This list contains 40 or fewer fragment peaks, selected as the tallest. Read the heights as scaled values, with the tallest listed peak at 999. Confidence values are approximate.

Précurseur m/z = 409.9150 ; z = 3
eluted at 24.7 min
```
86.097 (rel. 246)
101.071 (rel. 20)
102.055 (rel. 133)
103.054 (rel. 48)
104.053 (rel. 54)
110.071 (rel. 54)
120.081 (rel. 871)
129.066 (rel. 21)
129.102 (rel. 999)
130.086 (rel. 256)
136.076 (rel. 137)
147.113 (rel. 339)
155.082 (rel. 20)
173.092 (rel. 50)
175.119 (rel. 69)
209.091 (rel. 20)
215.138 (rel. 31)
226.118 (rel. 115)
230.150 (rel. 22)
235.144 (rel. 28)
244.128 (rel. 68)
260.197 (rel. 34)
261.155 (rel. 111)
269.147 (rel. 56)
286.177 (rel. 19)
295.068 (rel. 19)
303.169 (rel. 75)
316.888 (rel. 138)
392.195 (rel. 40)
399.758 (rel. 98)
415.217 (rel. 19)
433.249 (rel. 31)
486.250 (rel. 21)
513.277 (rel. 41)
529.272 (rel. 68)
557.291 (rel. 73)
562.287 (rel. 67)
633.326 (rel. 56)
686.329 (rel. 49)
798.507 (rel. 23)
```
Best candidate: TKEAPAKEILK (prob. 90%)
Molecular formula: C55H98N14O17
Calculated monoisotopic mass: 1226.7234 Da
Mass error: -0.2 ppm
Matched intensity: 46%
Interpreted peaks:
m/z 86.097: L/I immonium
m/z 102.055: E immonium
m/z 129.102: y1-H2O
m/z 130.086: y1-NH3
m/z 147.113: y1
m/z 230.150: b2
m/z 260.197: y2
m/z 399.758: y7++
m/z 798.507: y7

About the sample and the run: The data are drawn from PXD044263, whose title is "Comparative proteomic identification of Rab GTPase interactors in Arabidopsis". Organism of origin: Arabidopsis thaliana. Experimental condition: strain: Col-0; material: roots; treatment: naphthyl acetic acid; dose: 5 µM; time: 3 days after treatment (17 days growth); medium: 0.3x Murashige and Skoog, 1% sucrose, liquid; extract: anti-GFP co-immunoprecipitation of crosslinked microsomes. Digestion was done with trypsin. MS used: Q Exactive.